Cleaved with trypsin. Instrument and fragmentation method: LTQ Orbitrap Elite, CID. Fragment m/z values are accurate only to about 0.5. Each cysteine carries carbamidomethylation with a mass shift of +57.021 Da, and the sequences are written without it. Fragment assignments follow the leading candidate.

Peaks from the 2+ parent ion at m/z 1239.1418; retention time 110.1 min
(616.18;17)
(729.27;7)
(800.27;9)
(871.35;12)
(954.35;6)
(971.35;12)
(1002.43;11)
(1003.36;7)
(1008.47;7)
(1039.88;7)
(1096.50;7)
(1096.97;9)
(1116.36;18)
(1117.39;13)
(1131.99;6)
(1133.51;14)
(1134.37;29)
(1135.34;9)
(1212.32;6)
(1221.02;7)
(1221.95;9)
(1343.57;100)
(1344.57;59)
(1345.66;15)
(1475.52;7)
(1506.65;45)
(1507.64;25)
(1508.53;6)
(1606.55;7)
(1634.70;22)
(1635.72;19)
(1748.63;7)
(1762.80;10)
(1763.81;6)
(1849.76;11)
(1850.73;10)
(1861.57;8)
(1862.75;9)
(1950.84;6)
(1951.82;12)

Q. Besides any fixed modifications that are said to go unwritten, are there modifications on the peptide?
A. No, nothing to report.

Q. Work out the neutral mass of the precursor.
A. M = (m/z − 1.00728) × 2 = 2476.269 Da.

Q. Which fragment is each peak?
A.
616.18: y6
729.27: y7
800.27: y8
871.35: y9
1002.43: y10
1133.51: y11
1343.57: y13
1506.65: y14
1634.70: y15
1762.80: y16
1849.76: y17
1950.84: y18
1039.88: y20 2+
1096.97: y21 2+
971.35: b10
1134.37: b11
1475.52: b14
1606.55: b15
1748.63: b17
954.35: b10-NH3
1116.36: b11-H2O
1003.36: y10 isotope
1135.34: b11 isotope
1507.64: y14 isotope
1635.72: y15 isotope
1763.81: y16 isotope
1850.73: y17 isotope

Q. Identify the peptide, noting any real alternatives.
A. EGVIGATSQQYPLMMAALGVEAIK 99%

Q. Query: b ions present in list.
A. b10, b11, b14, b15 and b17.

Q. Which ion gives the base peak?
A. The peak at m/z 1343.57 is y13: the last 13 residues (PLMMAALGVEAIK), charge 1+.

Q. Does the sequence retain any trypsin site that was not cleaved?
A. No missed sites.